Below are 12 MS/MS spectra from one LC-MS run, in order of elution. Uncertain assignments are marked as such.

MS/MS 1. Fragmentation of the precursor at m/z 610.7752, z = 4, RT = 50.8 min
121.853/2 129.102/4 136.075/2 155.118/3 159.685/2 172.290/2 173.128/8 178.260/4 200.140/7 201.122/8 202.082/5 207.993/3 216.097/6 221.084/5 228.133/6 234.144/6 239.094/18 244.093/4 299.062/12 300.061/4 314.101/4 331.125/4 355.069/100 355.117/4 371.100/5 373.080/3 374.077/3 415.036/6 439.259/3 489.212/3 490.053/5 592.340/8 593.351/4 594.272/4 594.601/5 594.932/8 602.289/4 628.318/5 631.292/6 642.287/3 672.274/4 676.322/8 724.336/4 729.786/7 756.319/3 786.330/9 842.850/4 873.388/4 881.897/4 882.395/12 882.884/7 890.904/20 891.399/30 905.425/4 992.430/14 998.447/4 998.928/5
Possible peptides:
1. LSNESQPLLN(deam)HDDHDHSHESK (prob. 0.85)
Marked peaks:
| m/z | ion |
|---|---|
| 129.102 | y1-H2O |
| 173.128 | a2 |
| 201.122 | b2 |
| 234.144 | y2 |
| 331.125 | internal SNE |
| 439.259 | internal PLLN(deam) |
| 594.601 | y15^3 |
| 594.932 | y15^3+i |
| 672.274 | y11^2 |
| 724.336 | y6 |
| 729.786 | y12^2 |
| 786.330 | y13^2 |
| 882.395 | y15-H2O^2 |
| 882.884 | y15-NH3^2 |
| 891.399 | y15^2 |
| 998.928 | y17^2 |

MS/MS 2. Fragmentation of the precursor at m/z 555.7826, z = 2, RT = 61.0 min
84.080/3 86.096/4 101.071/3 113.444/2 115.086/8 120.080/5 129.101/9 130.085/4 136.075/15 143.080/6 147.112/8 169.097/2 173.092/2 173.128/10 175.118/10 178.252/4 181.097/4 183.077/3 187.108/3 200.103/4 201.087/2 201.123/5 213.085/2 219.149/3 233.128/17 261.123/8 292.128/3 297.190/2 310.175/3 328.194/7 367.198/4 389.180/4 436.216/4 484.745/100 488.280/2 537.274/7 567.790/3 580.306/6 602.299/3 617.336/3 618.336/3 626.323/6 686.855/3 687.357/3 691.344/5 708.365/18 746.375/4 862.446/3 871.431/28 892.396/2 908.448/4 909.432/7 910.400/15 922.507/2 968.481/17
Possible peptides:
1. AAPYQNVGYK (prob. 0.99)
Marked peaks:
| m/z | ion |
|---|---|
| 84.080 | Imm-K-NH3 |
| 101.071 | Imm-Q |
| 115.086 | a2 |
| 129.101 | y1-H2O |
| 130.085 | y1-NH3 |
| 136.075 | Imm-Y |
| 143.080 | b2 |
| 147.112 | y1 |
| 169.097 | internal AP |
| 233.128 | internal PY-CO |
| 261.123 | internal PY |
| 292.128 | internal YQ |
| 310.175 | y2 |
| 367.198 | y3 |
| 389.180 | internal PYQ |
| 436.216 | y7^2 |
| 484.745 | y8^2 |
| 580.306 | y5 |
| 691.344 | y6-NH3 |
| 708.365 | y6 |
| 871.431 | y7 |
| 968.481 | y8 |

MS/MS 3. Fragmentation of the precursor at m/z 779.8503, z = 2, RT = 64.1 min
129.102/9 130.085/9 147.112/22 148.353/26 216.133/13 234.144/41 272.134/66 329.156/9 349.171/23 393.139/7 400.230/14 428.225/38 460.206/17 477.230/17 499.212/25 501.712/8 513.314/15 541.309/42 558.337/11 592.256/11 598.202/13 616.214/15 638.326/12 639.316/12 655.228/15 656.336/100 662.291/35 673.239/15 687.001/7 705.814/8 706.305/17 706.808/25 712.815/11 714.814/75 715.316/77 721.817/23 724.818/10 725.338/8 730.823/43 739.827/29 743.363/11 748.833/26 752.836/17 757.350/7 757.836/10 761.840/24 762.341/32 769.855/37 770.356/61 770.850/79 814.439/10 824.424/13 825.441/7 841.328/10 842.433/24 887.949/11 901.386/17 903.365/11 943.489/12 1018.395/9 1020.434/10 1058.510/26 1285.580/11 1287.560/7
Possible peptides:
1. RDGVLDSVTDQDSK with an aluminium ion in place of three protons (+23.958 Da); the site is not settled (prob. 0.90)
Marked peaks:
| m/z | ion |
|---|---|
| 129.102 | y1-H2O |
| 130.085 | y1-NH3 |
| 147.112 | y1 |
| 216.133 | y2-H2O |
| 234.144 | y2 |
| 272.134 | b2 |
| 329.156 | b3 |
| 400.230 | a4 |
| 428.225 | b4 |
| 513.314 | a5 |
| 541.309 | b5 |
| 598.202 | y5-H2O |
| 616.214 | y5 |
| 638.326 | b6-H2O |
| 639.316 | b6-NH3 |
| 656.336 | b6 |
| 743.363 | b7 |
| 770.850 | p-H2O^2 |
| 814.439 | a8 |
| 824.424 | b8-H2O |
| 842.433 | b8 |
| 903.365 | y8 |
| 943.489 | b9 |
| 1018.395 | y9 |
| 1058.510 | b10 |
| 1287.560 | y12 |

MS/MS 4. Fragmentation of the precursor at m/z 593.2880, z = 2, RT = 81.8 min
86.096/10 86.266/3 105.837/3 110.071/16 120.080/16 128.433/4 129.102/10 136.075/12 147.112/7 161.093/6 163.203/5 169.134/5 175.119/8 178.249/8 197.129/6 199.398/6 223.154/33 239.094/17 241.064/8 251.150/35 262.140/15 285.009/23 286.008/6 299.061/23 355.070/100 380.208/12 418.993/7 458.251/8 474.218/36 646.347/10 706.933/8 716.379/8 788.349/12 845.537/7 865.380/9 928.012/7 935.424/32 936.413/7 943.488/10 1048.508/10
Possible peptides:
1. HLFWQPN(deam)DK (prob. 0.98)
Marked peaks:
| m/z | ion |
|---|---|
| 86.096 | Imm-L/I |
| 110.071 | Imm-H |
| 120.080 | Imm-F |
| 129.102 | y1-H2O |
| 147.112 | y1 |
| 223.154 | a2 |
| 251.150 | b2 |
| 262.140 | y2 |
| 380.208 | b3-H2O |
| 474.218 | y4 |
| 788.349 | y6 |
| 935.424 | y7 |
| 1048.508 | y8 |

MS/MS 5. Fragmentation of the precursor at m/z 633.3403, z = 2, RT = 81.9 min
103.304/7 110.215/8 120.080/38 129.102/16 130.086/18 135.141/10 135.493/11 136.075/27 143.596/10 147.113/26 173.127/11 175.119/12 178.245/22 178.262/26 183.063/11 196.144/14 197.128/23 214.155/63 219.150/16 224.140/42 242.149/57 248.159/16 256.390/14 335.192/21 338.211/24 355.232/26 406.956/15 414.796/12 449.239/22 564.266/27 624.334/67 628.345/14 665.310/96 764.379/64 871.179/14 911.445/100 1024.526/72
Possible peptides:
1. QLIFVTN(deam)NSTK (prob. 0.85)
2. QLIFVTNN(deam)STK (prob. 0.15)
Marked peaks, taking the likeliest candidate:
| m/z | ion |
|---|---|
| 120.080 | Imm-F |
| 129.102 | y1-H2O |
| 130.086 | y1-NH3 |
| 147.113 | y1 |
| 214.155 | a2 |
| 224.140 | b2-H2O |
| 242.149 | b2 |
| 248.159 | y2 |
| 335.192 | y3 |
| 338.211 | b3-NH3 |
| 355.232 | b3 |
| 449.239 | y4 |
| 564.266 | y5 |
| 624.334 | p-H2O^2 |
| 665.310 | y6 |
| 764.379 | y7 |
| 911.445 | y8 |
| 1024.526 | y9 |

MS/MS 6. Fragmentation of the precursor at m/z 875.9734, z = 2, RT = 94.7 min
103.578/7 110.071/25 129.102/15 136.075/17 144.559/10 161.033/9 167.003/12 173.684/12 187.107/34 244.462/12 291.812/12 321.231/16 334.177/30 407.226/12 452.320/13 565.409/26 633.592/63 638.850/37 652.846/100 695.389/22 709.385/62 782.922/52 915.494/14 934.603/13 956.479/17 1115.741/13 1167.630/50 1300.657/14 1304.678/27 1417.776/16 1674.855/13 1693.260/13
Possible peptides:
1. KPILISAAEEDHIFPA (prob. 0.90)
Marked peaks:
| m/z | ion |
|---|---|
| 110.071 | Imm-H |
| 187.107 | y2 |
| 321.231 | b3-H2O |
| 334.177 | y3 |
| 452.320 | b4 |
| 565.409 | b5 |
| 652.846 | b12^2 |
| 709.385 | b13^2 |
| 782.922 | b14^2 |
| 1167.630 | b11 |
| 1304.678 | b12 |
| 1417.776 | b13 |

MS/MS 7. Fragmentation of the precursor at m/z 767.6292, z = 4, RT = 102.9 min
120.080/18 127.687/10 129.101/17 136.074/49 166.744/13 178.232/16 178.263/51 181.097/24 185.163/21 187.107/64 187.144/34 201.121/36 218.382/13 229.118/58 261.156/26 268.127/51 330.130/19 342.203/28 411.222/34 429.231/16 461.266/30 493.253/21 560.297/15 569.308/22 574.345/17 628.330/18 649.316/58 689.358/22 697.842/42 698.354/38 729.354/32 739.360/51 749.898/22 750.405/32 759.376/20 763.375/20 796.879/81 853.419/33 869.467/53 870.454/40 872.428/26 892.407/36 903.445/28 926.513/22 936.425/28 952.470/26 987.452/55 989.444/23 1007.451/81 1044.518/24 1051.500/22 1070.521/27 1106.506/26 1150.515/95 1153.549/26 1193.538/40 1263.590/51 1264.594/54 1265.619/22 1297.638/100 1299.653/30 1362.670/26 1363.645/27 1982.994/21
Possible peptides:
1. DVDWDKLDYLVIDT(-h2o)PPGTSDEHISINK (prob. 0.85)
2. DVDWDKLDYLVID(-h2o)TPPGTSDEHISINK (prob. 0.05)
Marked peaks, taking the likeliest candidate:
| m/z | ion |
|---|---|
| 129.101 | y1-H2O |
| 136.074 | Imm-Y |
| 187.107 | a2 |
| 261.156 | y2 |
| 330.130 | b3 |
| 411.222 | internal VIDT(-h2o) |
| 461.266 | y4 |
| 493.253 | y14^3 |
| 574.345 | y5 |
| 649.316 | y12^2 |
| 697.842 | y13^2 |
| 739.360 | y14^2 |
| 763.375 | p-NH3^4 |
| 796.879 | y15^2 |
| 853.419 | y16^2 |
| 872.428 | b7 |
| 987.452 | b8 |
| 1150.515 | b9 |
| 1263.590 | b10 |
| 1264.594 | b10+i |
| 1297.638 | y12 |
| 1362.670 | b11 |

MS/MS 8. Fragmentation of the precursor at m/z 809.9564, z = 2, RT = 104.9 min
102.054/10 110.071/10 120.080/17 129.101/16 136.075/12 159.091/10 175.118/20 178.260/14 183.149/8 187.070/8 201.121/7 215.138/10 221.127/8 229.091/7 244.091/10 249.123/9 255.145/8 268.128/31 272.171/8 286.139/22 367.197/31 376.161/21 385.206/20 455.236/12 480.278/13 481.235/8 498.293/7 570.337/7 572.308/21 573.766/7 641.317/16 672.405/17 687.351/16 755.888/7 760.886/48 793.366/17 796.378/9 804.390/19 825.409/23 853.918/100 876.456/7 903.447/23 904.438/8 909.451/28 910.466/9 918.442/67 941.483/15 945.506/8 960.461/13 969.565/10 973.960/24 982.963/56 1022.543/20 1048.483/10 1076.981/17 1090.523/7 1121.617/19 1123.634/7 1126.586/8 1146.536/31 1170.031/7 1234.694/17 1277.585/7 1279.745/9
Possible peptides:
1. EK(fo)VIVILTDVYGNK (prob. 0.50)
2. (fo)-EKVIVILTDVYGNK (prob. 0.35)
Marked peaks, taking the likeliest candidate:
| m/z | ion |
|---|---|
| 102.054 | a1 |
| 129.101 | y1-H2O |
| 136.075 | Imm-Y |
| 268.128 | b2-H2O |
| 286.139 | b2 |
| 367.197 | b3-H2O |
| 385.206 | b3 |
| 455.236 | y8^2 |
| 480.278 | b4-H2O |
| 481.235 | y4 |
| 498.293 | b4 |
| 796.378 | y7 |
| 909.451 | y8 |
| 1022.543 | y9 |
| 1121.617 | y10 |
| 1234.694 | y11 |

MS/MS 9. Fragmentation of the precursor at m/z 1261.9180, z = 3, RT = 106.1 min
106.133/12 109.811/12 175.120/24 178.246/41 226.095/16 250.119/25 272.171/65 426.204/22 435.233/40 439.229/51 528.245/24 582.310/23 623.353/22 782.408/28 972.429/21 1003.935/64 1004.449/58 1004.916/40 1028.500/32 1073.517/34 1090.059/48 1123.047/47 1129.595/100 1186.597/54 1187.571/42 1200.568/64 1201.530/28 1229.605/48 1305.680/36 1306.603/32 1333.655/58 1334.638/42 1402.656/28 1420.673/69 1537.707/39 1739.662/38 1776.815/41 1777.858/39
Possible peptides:
1. RVEENGTWTLFSPTSAPGLSDC[+71.0371]YGDEFEALYTR as its M+1 isotope (prob. 0.90)
Marked peaks:
| m/z | ion |
|---|---|
| 175.120 | y1 |
| 439.229 | y3 |
| 528.245 | b9-H2O^2 |
| 623.353 | y5 |
| 1003.935 | y17^2 |
| 1028.500 | y8 |
| 1073.517 | b9 |
| 1186.597 | b10 |
| 1200.568 | y10 |
| 1333.655 | b11 |
| 1402.656 | b12-H2O |
| 1420.673 | b12 |

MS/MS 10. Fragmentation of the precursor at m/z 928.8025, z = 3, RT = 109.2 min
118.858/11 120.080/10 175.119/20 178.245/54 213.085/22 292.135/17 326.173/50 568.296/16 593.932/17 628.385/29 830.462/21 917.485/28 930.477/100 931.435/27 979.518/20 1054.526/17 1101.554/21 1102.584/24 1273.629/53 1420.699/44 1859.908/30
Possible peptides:
1. ASAGYMVFVPDILFGDAISSDKPIDR (prob. 0.90)
Marked peaks:
| m/z | ion |
|---|---|
| 120.080 | Imm-F |
| 175.119 | y1 |
| 326.173 | internal PDI |
| 628.385 | y5 |
| 917.485 | y8 |
| 979.518 | y18^2 |
| 1102.584 | y20^2 |
| 1273.629 | y12 |
| 1420.699 | y13 |

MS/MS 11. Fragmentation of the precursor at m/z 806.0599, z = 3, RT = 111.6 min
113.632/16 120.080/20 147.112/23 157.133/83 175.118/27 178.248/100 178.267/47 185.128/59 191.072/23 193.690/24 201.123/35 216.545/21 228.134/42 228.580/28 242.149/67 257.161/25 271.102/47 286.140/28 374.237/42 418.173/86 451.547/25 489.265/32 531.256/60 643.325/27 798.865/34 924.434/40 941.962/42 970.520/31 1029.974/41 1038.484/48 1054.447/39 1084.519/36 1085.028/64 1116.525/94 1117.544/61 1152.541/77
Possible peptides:
1. LAGVEVSELIQM(ox)DLDLFDVQK with a calcium ion in place of two protons (+37.947 Da); the site is not settled (prob. 0.40)
Marked peaks:
| m/z | ion |
|---|---|
| 120.080 | Imm-F |
| 147.112 | y1 |
| 157.133 | a2 |
| 185.128 | b2 |
| 228.134 | internal AGV |
| 242.149 | b3 |
| 257.161 | y2-H2O |
| 286.140 | internal GVE |
| 374.237 | y3 |
| 489.265 | y4 |
| 924.434 | y15^2 |
| 1029.974 | y17-NH3^2 |
| 1038.484 | y17^2 |
| 1084.519 | y19-CH4SO^2 |
| 1085.028 | y19-CH4SO^2+i |
| 1116.525 | y19^2 |

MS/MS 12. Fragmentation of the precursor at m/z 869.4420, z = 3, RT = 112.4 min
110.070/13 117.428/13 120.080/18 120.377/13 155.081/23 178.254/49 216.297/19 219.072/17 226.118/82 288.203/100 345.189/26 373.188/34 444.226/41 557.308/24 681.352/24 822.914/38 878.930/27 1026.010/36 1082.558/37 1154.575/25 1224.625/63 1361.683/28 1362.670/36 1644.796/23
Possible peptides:
1. PGAFALYLEPWHADIFDFIDIR (prob. 0.90)
Marked peaks:
| m/z | ion |
|---|---|
| 110.070 | Imm-H |
| 120.080 | Imm-F |
| 155.081 | b2 |
| 226.118 | b3 |
| 288.203 | y2 |
| 345.189 | a4 |
| 373.188 | b4 |
| 444.226 | b5 |
| 557.308 | b6 |
| 681.352 | y11^2 |
| 822.914 | y13^2 |
| 878.930 | y14-NH3^2 |
| 1224.625 | y10 |
| 1361.683 | y11 |

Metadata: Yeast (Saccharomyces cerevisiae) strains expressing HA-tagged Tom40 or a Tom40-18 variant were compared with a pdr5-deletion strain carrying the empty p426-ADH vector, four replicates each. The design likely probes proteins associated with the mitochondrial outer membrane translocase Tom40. Sample conditions: organism: Saccharomyces cerevisiae. The digesting enzyme was trypsin. For these spectra the fragmentation method was HCD.